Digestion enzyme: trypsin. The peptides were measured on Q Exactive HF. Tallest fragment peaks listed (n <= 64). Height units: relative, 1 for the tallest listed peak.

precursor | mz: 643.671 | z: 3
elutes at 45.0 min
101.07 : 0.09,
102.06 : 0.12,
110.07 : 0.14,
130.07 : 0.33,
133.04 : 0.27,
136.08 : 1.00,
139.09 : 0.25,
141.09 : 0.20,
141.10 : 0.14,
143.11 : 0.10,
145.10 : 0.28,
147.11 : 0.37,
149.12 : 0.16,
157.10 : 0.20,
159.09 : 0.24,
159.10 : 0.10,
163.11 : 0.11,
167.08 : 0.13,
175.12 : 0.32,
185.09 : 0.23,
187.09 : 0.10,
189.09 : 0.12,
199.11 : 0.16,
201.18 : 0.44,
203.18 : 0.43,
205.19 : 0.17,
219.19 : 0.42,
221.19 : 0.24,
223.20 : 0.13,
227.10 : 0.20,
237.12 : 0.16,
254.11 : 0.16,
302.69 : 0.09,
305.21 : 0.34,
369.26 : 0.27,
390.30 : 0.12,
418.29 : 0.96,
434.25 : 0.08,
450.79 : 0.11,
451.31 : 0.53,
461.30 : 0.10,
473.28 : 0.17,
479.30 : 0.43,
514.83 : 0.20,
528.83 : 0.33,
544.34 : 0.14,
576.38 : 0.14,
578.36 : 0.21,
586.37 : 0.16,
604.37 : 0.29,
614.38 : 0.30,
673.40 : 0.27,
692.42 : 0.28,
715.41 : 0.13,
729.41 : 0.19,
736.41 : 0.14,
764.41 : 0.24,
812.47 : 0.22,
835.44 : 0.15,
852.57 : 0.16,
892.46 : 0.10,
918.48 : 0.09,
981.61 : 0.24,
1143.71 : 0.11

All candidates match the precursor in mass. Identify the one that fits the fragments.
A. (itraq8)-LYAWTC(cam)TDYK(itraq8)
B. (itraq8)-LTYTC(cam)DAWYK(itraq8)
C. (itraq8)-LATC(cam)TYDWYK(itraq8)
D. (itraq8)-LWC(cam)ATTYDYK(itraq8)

(D)

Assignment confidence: 0.99
Peak annotations:
133.04,Imm-C(cam)
136.08,Imm-Y
159.09,Imm-W
305.21,tag ion
390.30,a1
418.29,b1
451.31,y1
576.38,a2
586.37,b2-H2O
604.37,b2
614.38,y2
729.41,y3
736.41,a3
764.41,b3
835.44,b4
892.46,y4
918.48,b5-H2O